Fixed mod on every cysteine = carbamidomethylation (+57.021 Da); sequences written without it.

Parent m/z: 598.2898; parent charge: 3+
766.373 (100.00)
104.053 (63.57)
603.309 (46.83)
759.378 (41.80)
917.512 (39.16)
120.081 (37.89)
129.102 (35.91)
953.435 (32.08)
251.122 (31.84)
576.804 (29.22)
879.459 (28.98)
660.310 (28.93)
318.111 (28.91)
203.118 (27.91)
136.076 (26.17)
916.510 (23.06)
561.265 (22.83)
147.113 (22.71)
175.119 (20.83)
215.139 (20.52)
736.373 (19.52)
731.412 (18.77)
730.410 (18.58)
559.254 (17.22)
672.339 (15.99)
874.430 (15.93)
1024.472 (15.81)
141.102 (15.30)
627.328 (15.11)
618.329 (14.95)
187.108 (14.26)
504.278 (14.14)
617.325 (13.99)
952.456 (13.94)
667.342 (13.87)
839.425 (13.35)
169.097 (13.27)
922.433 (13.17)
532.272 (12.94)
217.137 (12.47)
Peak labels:
104.053  imm M
129.102  y1-H2O
953.435  y9
136.076  imm Y
561.265  y11++
147.113  y1
559.254  b5
672.339  b6
1024.472  y10
504.278  y5
667.342  y6
Peptide matches:
1) QDIAMLPAGNDYSQAAK (prob. 90%)
Elemental formula: C76H121N21O27S; Monoisotopic mass: 1791.8461 Da; Error: +0.8 ppm; Share of listed intensity explained: 28%; Bond coverage: 7 of 16; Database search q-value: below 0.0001; Observed mass: 1791.848 Da; Stretches of unproven order: Q1-M5, G9-D11, S13-A16
Apparently also in the isolation window: ADMLYAEIDR/2 at m/z 598.78, with y1 175.119, b3 318.111, y4 532.272, y5 603.309, y6 766.373, y7 879.459

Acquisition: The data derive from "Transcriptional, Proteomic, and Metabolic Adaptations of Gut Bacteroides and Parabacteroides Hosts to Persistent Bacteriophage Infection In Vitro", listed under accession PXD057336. Proteolytic enzyme: trypsin. The peptide ions were fragmented by HCD; the mass spectrometer was Orbitrap Exploris 480.